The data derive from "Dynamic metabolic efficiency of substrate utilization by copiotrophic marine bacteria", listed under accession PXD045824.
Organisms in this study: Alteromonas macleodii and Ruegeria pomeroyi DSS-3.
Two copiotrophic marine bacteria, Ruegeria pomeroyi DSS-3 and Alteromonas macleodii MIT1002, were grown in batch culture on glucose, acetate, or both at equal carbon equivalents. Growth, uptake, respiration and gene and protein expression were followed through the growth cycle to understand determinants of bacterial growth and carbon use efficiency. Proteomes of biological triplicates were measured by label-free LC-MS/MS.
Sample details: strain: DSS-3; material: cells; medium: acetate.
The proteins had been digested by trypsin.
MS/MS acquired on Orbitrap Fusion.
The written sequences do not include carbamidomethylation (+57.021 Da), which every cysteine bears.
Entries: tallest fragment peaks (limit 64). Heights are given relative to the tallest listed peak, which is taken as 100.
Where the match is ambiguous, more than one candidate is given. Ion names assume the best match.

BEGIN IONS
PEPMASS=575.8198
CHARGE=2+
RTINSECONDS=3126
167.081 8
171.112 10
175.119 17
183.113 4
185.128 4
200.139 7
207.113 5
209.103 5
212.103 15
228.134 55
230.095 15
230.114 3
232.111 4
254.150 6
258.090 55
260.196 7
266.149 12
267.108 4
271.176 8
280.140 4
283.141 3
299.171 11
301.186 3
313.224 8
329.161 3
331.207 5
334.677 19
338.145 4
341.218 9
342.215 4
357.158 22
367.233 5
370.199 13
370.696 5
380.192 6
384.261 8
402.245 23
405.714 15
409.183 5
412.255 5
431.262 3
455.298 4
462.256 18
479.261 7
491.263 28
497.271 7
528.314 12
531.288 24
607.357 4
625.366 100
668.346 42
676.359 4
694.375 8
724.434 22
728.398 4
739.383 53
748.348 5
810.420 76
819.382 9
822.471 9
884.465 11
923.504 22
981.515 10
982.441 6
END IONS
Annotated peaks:
175.119 y1
185.128 LA internal
200.139 a3
209.103 AH internal
228.134 b3
267.108 HE internal
280.140 AAH internal
313.224 a4
331.207 y3
334.677 y6 2+
338.145 AHE internal
341.218 b4
370.199 y7 2+
384.261 a5
402.245 y4
405.714 y8 2+
409.183 AAHE internal
412.255 b5
462.256 y9 2+
531.288 y5
668.346 y6
739.383 y7
810.420 y8
923.504 y9
Match: GGLLAAHEAGVR, probability 0.99
Modified residues: none; Chemical formula: C49H83N17O15; Calculated monoisotopic mass: 1149.6255 Da; Error: -0.4 ppm; Intensity explained: 49%; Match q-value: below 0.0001; Order not fixed by the main ion series: G1-L3, G10-V11
Apparently also in the isolation window: AVPCVPPGQVK (2+, m/z 576.31): b2 171.112, y4 431.262, y5 528.314, y6 625.366, y7 724.434, y8 884.465, y9 981.515